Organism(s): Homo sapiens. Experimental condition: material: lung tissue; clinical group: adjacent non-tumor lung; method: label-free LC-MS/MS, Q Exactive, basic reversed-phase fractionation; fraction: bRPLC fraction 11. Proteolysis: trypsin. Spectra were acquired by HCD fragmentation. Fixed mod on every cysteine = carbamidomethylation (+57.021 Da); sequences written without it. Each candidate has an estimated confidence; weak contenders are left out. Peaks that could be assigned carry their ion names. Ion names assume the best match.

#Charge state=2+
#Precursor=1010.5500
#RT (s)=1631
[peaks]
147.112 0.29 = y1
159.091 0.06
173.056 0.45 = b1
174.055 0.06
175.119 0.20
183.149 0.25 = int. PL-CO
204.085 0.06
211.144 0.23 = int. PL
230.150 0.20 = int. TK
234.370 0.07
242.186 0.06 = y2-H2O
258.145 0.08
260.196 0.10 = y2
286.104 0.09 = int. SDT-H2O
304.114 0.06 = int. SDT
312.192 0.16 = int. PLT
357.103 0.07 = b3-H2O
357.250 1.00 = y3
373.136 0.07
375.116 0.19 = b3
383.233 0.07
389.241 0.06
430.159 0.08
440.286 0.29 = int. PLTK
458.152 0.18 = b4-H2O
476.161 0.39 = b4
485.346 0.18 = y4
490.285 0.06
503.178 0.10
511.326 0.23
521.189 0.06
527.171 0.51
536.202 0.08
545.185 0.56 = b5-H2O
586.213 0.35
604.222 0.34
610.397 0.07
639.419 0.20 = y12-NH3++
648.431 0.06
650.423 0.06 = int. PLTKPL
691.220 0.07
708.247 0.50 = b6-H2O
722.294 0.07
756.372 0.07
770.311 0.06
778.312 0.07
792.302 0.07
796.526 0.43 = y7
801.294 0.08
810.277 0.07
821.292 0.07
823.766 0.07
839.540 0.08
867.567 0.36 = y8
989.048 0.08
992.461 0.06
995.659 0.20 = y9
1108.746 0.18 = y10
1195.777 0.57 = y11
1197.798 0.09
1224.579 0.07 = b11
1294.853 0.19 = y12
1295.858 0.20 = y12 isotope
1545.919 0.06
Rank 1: (carb)-ESDTSYVSLKAPLTKPLK
How sure: 99%
Other candidates: n/a
Elemental formula: C90H150N22O30
Calculated mass: 2019.0888 Da
Backbone bonds with an ion: 13 of 17
Protein: C-reactive protein (CRP, P02741)
Location: 32-49
Organism: Homo sapiens
Measured neutral mass: 2019.085 Da